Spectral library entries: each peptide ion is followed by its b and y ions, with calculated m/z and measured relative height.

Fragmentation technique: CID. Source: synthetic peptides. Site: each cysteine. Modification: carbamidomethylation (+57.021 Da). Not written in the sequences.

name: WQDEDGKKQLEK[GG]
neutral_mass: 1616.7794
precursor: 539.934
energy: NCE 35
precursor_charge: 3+
mz_values: [261.156, 315.145, 316.174, 390.198, 430.172, 444.269, 472.780, 494.230, 503.282, 530.293, 558.259, 559.215, 594.815, 614.801, 631.341, 652.328, 674.242, 679.323, 716.357, 759.436, 859.358]
intensity_values: [90, 100, 20, 20, 20, 50, 560, 20, 60, 70, 10, 20, 70, 40, 30, 1000, 100, 100, 200, 20, 10]
ion: ["y1", "b2", "y4^2", "y2", "b3", "y6^2", "y7^2", "b8^2", "y3", "y8^2", "b9^2", "b4", "y9^2", "b10^2", "y4", "y10^2", "b5", "b11^2", "y11^2", "y5", "b7"]

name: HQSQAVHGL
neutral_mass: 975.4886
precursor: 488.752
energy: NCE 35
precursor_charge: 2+
mz_values: [189.123, 213.129, 248.648, 266.125, 326.182, 353.157, 394.694, 420.222, 423.204, 425.251, 481.215, 496.288, 552.253, 624.346, 651.321, 711.378, 788.380, 839.437]
intensity_values: [20, 20, 200, 250, 570, 20, 1000, 50, 580, 70, 50, 50, 100, 50, 790, 560, 30, 210]
ion: ["y2", "y4^2", "y5^2", "b2", "y3", "b3", "b7^2", "y8^2", "b8^2", "y4", "b4", "y5", "b5", "y6", "b6", "y7", "b7", "y8"]

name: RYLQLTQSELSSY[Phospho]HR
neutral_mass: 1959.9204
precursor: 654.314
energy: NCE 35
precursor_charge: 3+
mz_values: [217.132, 278.107, 281.161, 312.178, 320.172, 365.139, 388.227, 421.681, 433.256, 452.256, 486.203, 495.772, 529.719, 555.208, 560.293, 561.314, 593.748, 616.835, 642.240, 644.272, 674.398, 700.814, 729.272, 764.843, 775.446, 821.385, 825.382, 842.356, 893.912, 903.505, 971.398, 990.537, 1058.430, 1119.579, 1232.663]
intensity_values: [40, 20, 20, 70, 20, 200, 90, 110, 70, 70, 90, 130, 150, 210, 150, 240, 50, 170, 1000, 200, 250, 40, 770, 50, 180, 60, 50, 280, 140, 230, 40, 60, 140, 220, 70]
ion: ["b3^2", "y3^2", "b4^2", "y2", "b2", "y5^2", "b6^2", "y6^2", "b3", "b7^2", "y7^2", "b8^2", "y8^2", "y3", "b9^2", "b4", "y9^2", "b10^2", "y4", "y10^2", "b5", "y11^2", "y5", "y12^2", "b6", "y13^2", "b13^2", "y6", "b14^2", "b7", "y7", "b8", "y8", "b9", "b10"]

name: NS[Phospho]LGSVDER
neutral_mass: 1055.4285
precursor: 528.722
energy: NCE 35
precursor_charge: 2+
mz_values: [175.119, 282.049, 304.162, 331.659, 388.201, 395.133, 419.188, 452.154, 471.700, 518.257, 539.186, 605.289, 638.255, 662.310, 753.281, 775.394, 882.324]
intensity_values: [50, 120, 560, 30, 30, 110, 300, 100, 260, 140, 20, 200, 30, 1000, 190, 220, 10]
ion: ["y1", "b2", "y2", "y6^2", "y7^2", "b3", "y3", "b4", "y8^2", "y4", "b5", "y5", "b6", "y6", "b7", "y7", "b8"]

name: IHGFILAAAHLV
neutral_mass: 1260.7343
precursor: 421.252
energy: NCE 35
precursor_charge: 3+
mz_values: [231.170, 251.150, 255.655, 284.666, 291.174, 308.172, 341.208, 347.716, 368.229, 376.726, 404.258, 412.245, 439.266, 447.763, 510.303, 516.293, 568.324, 572.835, 574.832, 581.341, 681.408, 694.425, 752.445]
intensity_values: [10, 20, 190, 30, 640, 40, 930, 350, 60, 1000, 210, 490, 440, 20, 710, 30, 370, 180, 30, 830, 300, 30, 110]
ion: ["y2", "b2", "y5^2", "b5^2", "y6^2", "b3", "b6^2", "y7^2", "y3", "b7^2", "y8^2", "b8^2", "y4", "b9^2", "y5", "b10^2", "b5", "b11^2", "y11^2", "y6", "b6", "y7", "b7"]

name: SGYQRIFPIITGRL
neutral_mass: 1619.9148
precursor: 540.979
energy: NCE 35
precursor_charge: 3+
mz_values: [280.182, 288.203, 296.646, 308.124, 345.224, 353.188, 385.250, 426.722, 436.183, 446.272, 458.784, 475.248, 515.326, 531.790, 559.356, 588.332, 592.284, 593.377, 638.856, 657.406, 667.367, 672.440, 705.368, 738.938, 745.417, 767.449, 769.493, 852.436, 916.561, 949.489, 1062.573]
intensity_values: [60, 20, 20, 20, 390, 60, 1000, 610, 30, 590, 210, 680, 40, 760, 860, 370, 70, 60, 330, 110, 10, 190, 190, 80, 470, 30, 980, 660, 40, 50, 70]
ion: ["y5^2", "y2", "b5^2", "b3", "y3", "b6^2", "y7^2", "b7^2", "b4", "y4", "y8^2", "b8^2", "y9^2", "b9^2", "y5", "b10^2", "b5", "y10^2", "b11^2", "y11^2", "b12^2", "y6", "b6", "y12^2", "b13^2", "y13^2", "y7", "b7", "y8", "b8", "b9"]

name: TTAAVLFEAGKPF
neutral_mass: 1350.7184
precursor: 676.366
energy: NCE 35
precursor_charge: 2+
mz_values: [263.139, 391.234, 444.245, 448.255, 519.293, 539.800, 557.329, 593.827, 648.335, 704.398, 795.404, 833.440, 904.477, 908.488, 961.499, 1007.556, 1089.594]
intensity_values: [530, 70, 20, 60, 70, 20, 30, 30, 40, 20, 50, 60, 80, 50, 120, 10, 1000]
ion: ["y2", "y3", "b5", "y4", "y5", "y10^2", "b6", "b12^2", "y6", "b7", "y7", "b8", "b9", "y8", "b10", "y9", "b11"]

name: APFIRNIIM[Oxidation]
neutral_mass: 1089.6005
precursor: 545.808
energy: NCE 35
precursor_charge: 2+
mz_values: [166.053, 169.097, 279.137, 316.166, 392.221, 406.742, 429.250, 461.763, 463.285, 506.264, 510.289, 585.351, 662.365, 699.394, 775.449, 812.478, 922.518, 925.562]
intensity_values: [210, 30, 290, 90, 70, 130, 80, 210, 190, 50, 640, 90, 270, 50, 210, 480, 320, 1000]
ion: ["y1", "b2", "y2", "b3", "y3", "b7^2", "b4", "y7^2", "b8^2", "y4", "y8^2", "b5", "y5", "b6", "y6", "b7", "y7", "b8"]

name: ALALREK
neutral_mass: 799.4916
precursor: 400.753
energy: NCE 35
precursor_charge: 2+
mz_values: [147.113, 185.128, 256.166, 276.155, 308.692, 365.235, 369.250, 432.257, 525.351, 545.341, 616.378, 654.393, 729.462]
intensity_values: [40, 270, 90, 10, 430, 280, 30, 100, 30, 220, 1000, 120, 10]
ion: ["y1", "b2", "b3", "y2", "y5^2", "y6^2", "b4", "y3", "b5", "y4", "y5", "b6", "y6"]

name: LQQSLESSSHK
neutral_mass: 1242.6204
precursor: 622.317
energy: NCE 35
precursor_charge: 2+
mz_values: [242.150, 284.172, 370.208, 371.204, 394.201, 437.717, 457.241, 458.236, 501.746, 545.268, 549.265, 565.775, 570.325, 674.310, 699.367, 786.399, 787.394, 874.427, 960.463, 1002.485, 1097.522]
intensity_values: [360, 30, 110, 70, 20, 20, 40, 120, 140, 390, 20, 140, 90, 390, 110, 30, 210, 560, 10, 1000, 110]
ion: ["b2", "y2", "b3", "y3", "y7^2", "y8^2", "b4", "y4", "y9^2", "y5", "b10^2", "y10^2", "b5", "y6", "b6", "b7", "y7", "y8", "b9", "y9", "b10"]

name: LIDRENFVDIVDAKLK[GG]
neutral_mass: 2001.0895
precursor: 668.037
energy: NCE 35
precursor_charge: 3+
mz_values: [227.175, 261.156, 342.202, 371.198, 374.240, 394.237, 444.732, 450.779, 494.267, 498.303, 502.335, 508.293, 551.780, 557.827, 573.372, 608.322, 627.346, 631.361, 657.856, 688.399, 715.370, 741.389, 750.888, 787.467, 814.936, 830.954, 871.478, 888.457, 900.551, 945.010, 987.526, 1015.578, 1102.553, 1215.637]
intensity_values: [20, 80, 20, 10, 80, 60, 40, 40, 70, 20, 170, 40, 640, 30, 320, 450, 30, 20, 180, 1000, 150, 30, 160, 590, 80, 20, 280, 130, 60, 40, 120, 160, 220, 90]
ion: ["b2", "y1", "b3", "b6^2", "y2", "y6^2", "b7^2", "y7^2", "b8^2", "b4", "y3", "y8^2", "b9^2", "y9^2", "y4", "b10^2", "b5", "y10^2", "b11^2", "y5", "b12^2", "b6", "b13^2", "y6", "b14^2", "y13^2", "b15^2", "b7", "y7", "y15^2", "b8", "y8", "b9", "b10"]

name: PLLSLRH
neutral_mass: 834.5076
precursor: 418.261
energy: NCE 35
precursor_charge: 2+
mz_values: [156.077, 211.144, 312.178, 313.193, 324.228, 340.726, 369.735, 411.260, 425.262, 512.294, 524.344, 625.378, 680.445, 738.462]
intensity_values: [150, 430, 50, 50, 130, 40, 110, 40, 80, 480, 10, 1000, 260, 100]
ion: ["y1", "b2", "y2", "y5^2", "b3", "b6^2", "y6^2", "b4", "y3", "y4", "b5", "y5", "b6", "y6"]

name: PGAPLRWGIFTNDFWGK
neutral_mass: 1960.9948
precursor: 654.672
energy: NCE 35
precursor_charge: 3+
mz_values: [204.134, 226.119, 296.682, 390.214, 418.232, 434.203, 474.774, 507.738, 537.282, 548.309, 564.280, 592.357, 598.832, 713.367, 763.881, 766.352, 778.436, 786.902, 820.423, 835.457, 867.400, 868.949, 879.941, 904.468, 908.452, 932.978, 948.541, 1014.468, 1095.610]
intensity_values: [10, 60, 10, 40, 30, 10, 80, 70, 100, 70, 20, 30, 30, 130, 10, 90, 20, 40, 40, 50, 130, 1000, 50, 240, 20, 540, 90, 100, 20]
ion: ["y2", "b3", "b6^2", "y3", "b8^2", "y7^2", "b9^2", "y8^2", "y4", "b10^2", "y9^2", "b6", "b11^2", "b13^2", "y12^2", "y6", "b7", "b14^2", "y13^2", "b8", "y7", "y14^2", "b15^2", "y15^2", "b16^2", "y16^2", "b9", "y8", "b10"]

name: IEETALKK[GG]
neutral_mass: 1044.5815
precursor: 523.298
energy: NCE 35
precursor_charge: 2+
mz_values: [243.134, 261.156, 372.177, 389.251, 393.224, 402.235, 466.756, 473.224, 502.335, 544.261, 573.372, 657.345, 674.420, 785.440, 803.462, 932.505]
intensity_values: [470, 10, 140, 170, 120, 40, 330, 90, 370, 100, 190, 50, 350, 70, 1000, 100]
ion: ["b2", "y1", "b3", "y2", "b7^2", "y6^2", "y7^2", "b4", "y3", "b5", "y4", "b6", "y5", "b7", "y6", "y7"]